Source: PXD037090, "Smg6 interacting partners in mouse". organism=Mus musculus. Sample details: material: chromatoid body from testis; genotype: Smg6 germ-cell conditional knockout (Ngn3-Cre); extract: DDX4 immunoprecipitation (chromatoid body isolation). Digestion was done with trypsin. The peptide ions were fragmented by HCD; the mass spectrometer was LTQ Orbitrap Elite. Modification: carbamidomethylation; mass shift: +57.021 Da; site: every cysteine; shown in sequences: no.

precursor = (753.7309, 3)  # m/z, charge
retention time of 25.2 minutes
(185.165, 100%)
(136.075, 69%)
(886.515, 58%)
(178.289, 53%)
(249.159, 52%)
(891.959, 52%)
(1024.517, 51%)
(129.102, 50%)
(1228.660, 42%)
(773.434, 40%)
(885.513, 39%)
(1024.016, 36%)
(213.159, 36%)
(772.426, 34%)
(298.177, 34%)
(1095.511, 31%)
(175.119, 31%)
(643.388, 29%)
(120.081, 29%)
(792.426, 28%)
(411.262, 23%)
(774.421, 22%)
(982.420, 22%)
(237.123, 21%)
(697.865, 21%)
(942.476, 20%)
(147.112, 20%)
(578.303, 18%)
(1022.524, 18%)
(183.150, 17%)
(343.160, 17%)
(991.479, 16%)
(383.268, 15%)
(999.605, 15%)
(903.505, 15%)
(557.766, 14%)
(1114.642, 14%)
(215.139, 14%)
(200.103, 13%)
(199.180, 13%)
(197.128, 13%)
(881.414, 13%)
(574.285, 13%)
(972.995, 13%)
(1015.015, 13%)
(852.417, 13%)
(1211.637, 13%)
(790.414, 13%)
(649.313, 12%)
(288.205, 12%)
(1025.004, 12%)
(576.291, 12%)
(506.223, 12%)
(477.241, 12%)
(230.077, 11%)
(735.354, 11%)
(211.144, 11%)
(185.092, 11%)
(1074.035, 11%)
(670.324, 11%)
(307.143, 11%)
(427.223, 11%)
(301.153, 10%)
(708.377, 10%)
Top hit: LVYTPLTDKCYLTLTQAMK - high, 90%
Chemical formula: C102H167N23O30S2; Calculated monoisotopic mass: 2258.1691 Da; Matched intensity: 34%; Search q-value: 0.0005; Protein's organism: Mus musculus; Neutral mass: 2258.171 Da; Order taken from the database: L1-V2, T4-L12, T13-L14, Q16-M18
Marked peaks:
* 147.112 = y1
* 477.241 = y4
* 578.303 = y5
* 792.426 = y7
* 942.476 = y16++
* 1024.016 = y17++
* 213.159 = b2
* 891.959 = b15++
* 129.102 = y1-H2O
* 774.421 = y7-H2O
* 1015.015 = y17-H2O++
* 185.165 = a2
* 136.075 = imm. Y
* 1024.517 = y17++ isotope